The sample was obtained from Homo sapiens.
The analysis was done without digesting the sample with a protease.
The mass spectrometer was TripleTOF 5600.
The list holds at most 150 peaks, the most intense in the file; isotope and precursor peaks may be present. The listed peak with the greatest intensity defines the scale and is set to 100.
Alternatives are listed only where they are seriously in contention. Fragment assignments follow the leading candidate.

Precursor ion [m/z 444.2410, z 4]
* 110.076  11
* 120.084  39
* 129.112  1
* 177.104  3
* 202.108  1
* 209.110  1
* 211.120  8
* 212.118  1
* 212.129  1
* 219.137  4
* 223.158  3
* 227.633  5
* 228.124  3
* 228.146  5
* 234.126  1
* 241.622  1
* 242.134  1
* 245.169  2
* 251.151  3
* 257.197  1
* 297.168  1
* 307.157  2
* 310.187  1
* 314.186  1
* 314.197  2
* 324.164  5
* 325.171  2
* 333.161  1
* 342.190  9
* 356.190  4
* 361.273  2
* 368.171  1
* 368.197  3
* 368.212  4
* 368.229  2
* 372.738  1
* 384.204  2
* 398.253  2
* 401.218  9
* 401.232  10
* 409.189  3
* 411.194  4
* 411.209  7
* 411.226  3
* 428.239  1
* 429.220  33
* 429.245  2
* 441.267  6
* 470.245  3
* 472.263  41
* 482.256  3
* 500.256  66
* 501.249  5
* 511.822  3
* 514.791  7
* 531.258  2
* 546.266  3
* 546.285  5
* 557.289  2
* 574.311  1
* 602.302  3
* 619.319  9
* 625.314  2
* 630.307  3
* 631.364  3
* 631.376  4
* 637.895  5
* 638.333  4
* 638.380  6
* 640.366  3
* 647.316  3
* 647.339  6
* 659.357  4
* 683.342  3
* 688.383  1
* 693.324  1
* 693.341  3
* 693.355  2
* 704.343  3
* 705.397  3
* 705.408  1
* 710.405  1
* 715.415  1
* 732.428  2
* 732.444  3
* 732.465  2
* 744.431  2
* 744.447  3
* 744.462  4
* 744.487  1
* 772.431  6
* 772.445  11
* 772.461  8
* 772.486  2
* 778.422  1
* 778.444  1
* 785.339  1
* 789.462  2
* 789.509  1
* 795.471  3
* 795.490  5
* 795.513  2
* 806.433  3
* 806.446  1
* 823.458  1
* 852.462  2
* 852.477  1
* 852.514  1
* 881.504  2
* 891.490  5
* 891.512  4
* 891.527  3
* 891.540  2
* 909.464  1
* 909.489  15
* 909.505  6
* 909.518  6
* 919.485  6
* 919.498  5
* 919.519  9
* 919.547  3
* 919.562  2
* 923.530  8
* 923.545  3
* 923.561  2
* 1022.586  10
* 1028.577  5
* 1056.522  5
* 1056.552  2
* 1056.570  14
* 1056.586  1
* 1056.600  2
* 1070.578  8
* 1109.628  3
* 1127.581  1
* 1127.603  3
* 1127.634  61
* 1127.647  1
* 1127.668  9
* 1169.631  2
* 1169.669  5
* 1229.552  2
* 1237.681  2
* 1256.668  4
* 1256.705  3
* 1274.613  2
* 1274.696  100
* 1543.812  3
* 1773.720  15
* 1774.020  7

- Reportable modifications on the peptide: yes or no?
  No, none.

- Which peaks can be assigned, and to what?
  y2 at 219.137, y3 at 356.190, y7 at 795.490, y7(2+) at 398.253, y8 at 923.545, y10 at 1127.634, y11 at 1274.696, b2 at 228.146, b3 at 342.190, b4 at 429.220, b5 at 500.256, b6 at 647.316, b6(2+) at 324.164, b7 at 704.343, b14(2+) at 778.422, y7-NH3 at 778.444, y10-H2O at 1109.628, y11-H2O at 1256.705, b2-NH3 at 211.120, b4-H2O at 411.209, b5-H2O at 482.256, b6-NH3 at 630.307, a3 at 314.197, a5 at 472.263, int. LH at 251.151, Imm-R at 129.112

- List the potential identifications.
  1) ARNSAFGFQGRLLHLS (confidence 0.99)